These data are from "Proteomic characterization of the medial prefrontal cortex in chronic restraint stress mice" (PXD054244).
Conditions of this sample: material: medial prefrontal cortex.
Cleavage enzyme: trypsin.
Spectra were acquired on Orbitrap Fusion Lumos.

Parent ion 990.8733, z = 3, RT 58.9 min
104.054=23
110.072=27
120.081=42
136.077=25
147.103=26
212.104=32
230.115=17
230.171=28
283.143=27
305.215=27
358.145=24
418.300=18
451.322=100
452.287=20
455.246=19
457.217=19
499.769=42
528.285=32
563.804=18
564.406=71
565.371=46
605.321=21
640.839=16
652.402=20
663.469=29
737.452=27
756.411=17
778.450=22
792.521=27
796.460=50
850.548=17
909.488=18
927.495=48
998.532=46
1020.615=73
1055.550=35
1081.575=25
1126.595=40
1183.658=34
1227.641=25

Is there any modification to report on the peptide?
Yes. Present: a TMTpro tag on the N-terminus and a TMTpro tag on K22.

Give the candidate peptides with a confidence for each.
[+304.2071]-FISGSMAGATAQTFIYPMEVLK[+304.2071] 99%

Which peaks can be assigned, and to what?
451.322 -> y1; 564.406 -> y2; 663.469 -> y3; 792.521 -> y4; 1020.615 -> y6; 452.287 -> b1; 565.371 -> b2; 652.402 -> b3; 796.460 -> b5; 927.495 -> b6; 998.532 -> b7; 1055.550 -> b8; 1126.595 -> b9; 1227.641 -> b10; 778.450 -> b5-H2O; 909.488 -> b6-H2O; 212.104 -> int(QT-H2O); 230.115 -> int(QT); 358.145 -> int(PME); 457.217 -> int(PMEV); 104.054 -> Imm-M; 120.081 -> Imm-F; 136.077 -> Imm-Y; 305.215 -> intact tag